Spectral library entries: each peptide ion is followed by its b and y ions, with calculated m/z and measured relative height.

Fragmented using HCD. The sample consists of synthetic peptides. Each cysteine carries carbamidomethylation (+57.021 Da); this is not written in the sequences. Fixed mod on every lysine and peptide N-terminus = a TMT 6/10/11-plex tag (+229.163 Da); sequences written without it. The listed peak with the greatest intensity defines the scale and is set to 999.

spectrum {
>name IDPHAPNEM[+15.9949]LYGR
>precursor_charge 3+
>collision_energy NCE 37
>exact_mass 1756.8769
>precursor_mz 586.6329
m/e	abundance	annotation
175.119	40	y1
232.140	30	y2
343.254	80	b1
346.700	150	b4^2
382.219	20	b5^2
395.204	40	y3
458.281	999	b2
498.234	60	y8^2
508.288	40	y4
555.334	270	b3
602.282	30	y10^2
650.809	20	y11^2
655.323	20	y5
692.393	100	b4
763.430	40	b5
784.366	20	y6
898.409	40	y7
995.461	150	y8
1066.499	60	y9
}

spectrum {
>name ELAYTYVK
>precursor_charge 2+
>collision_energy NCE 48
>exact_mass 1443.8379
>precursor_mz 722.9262
m/e	abundance	annotation
359.213	999	b1
376.276	300	y1
472.297	519	b2
475.344	130	y2
543.334	480	b3
638.407	60	y3
706.397	160	b4
739.455	40	y4
807.445	80	b5
902.518	10	y5
970.508	10	b6
}

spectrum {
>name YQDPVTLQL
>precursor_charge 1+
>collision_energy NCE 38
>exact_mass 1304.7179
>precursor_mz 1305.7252
m/e	abundance	annotation
260.160	20	y2
393.234	360	b1
521.292	260	b2
636.319	999	b3
733.372	80	b4
832.440	70	b5
933.488	40	b6
1046.572	10	b7
}

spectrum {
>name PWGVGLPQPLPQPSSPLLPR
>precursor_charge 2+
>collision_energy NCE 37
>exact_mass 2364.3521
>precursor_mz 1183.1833
m/e	abundance	annotation
175.119	50	y1
272.172	180	y2
385.256	60	y3
513.302	290	b2
570.324	559	b3
595.393	130	y5
669.392	400	b4
682.425	100	y6
726.414	999	b5
820.480	60	y15^2
839.498	899	b6
866.509	210	y8
936.550	50	b7
1064.609	190	b8
1091.621	330	y10
1274.746	100	b10
1301.758	210	y12
1526.869	360	y14
1696.974	60	y16
}

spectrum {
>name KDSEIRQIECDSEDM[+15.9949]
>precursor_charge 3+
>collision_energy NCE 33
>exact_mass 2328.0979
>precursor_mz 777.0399
m/e	abundance	annotation
166.053	744	y1
281.080	767	y2
294.218	46	b1^2
351.731	674	b2^2
395.247	70	b3^2
410.123	23	y3
459.768	256	b4^2
497.155	46	y4
516.310	46	b5^2
587.428	70	b1
594.361	209	b6^2
612.182	23	y5
658.390	186	b7^2
702.455	232	b2
714.932	209	b8^2
772.212	23	y6
779.454	465	b9^2
859.469	70	b10^2
916.982	999	b11^2
918.530	116	b4
960.498	279	b12^2
1025.020	627	b13^2
1082.533	720	b14^2
}

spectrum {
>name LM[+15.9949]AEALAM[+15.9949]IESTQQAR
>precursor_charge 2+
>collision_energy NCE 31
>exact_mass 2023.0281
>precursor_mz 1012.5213
m/e	abundance	annotation
175.119	300	y1
246.156	70	y2
343.254	709	b1
374.215	50	y3
490.290	220	b2
502.273	80	y4
561.327	140	b3
690.353	999	y6
761.406	270	b5
819.396	200	y7
874.491	330	b6
932.480	310	y8
1079.515	190	y9
1092.563	60	b8
1150.552	300	y10
1205.647	150	b9
1263.636	90	y11
1334.690	310	b10
1463.716	80	y13
1534.753	140	y14
}

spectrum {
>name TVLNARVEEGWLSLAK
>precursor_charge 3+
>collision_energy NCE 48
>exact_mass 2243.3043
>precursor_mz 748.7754
m/e	abundance	annotation
331.218	859	b1
376.276	999	y1
430.286	869	b2
442.779	130	b6^2
447.313	659	y2
492.314	50	b7^2
543.370	599	b3
556.835	80	b8^2
560.397	230	y3
621.356	120	b9^2
647.429	370	y4
649.867	110	b10^2
657.413	549	b4
728.450	240	b5
742.907	90	b11^2
760.513	110	y5
799.449	40	b12^2
}